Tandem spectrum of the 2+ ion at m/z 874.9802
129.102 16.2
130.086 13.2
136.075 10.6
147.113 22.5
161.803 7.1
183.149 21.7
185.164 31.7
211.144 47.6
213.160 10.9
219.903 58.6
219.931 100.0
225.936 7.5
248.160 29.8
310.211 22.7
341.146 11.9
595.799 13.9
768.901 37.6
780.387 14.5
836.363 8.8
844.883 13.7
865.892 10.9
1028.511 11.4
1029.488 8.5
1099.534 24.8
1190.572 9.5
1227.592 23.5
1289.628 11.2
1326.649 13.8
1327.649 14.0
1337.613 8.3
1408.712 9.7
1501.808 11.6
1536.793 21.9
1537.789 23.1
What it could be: {"LVPLVQATFPENAVTK, carrying a sodium ion in place of a proton (+21.982 Da) at an undetermined site": "probable, 90%"}
Precursor neutral mass: 1747.946 Da
Fragment ions:
m/z 129.102: y1-H2O
m/z 130.086: y1-NH3
m/z 147.113: y1
m/z 183.149: int. PL-CO
m/z 185.164: a2
m/z 211.144: int. PL
m/z 213.160: b2
m/z 248.160: y2
m/z 310.211: b3
m/z 768.901: y14^2
m/z 780.387: y7
m/z 1028.511: y9
m/z 1099.534: y10
m/z 1227.592: y11
m/z 1326.649: y12
m/z 1327.649: y12 13C
m/z 1501.808: b14
m/z 1536.793: y14
m/z 1537.789: y14 13C

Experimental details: The protein sample was treated with trypsin for digestion. MS2 spectra: HCD, acquired on Q Exactive HF.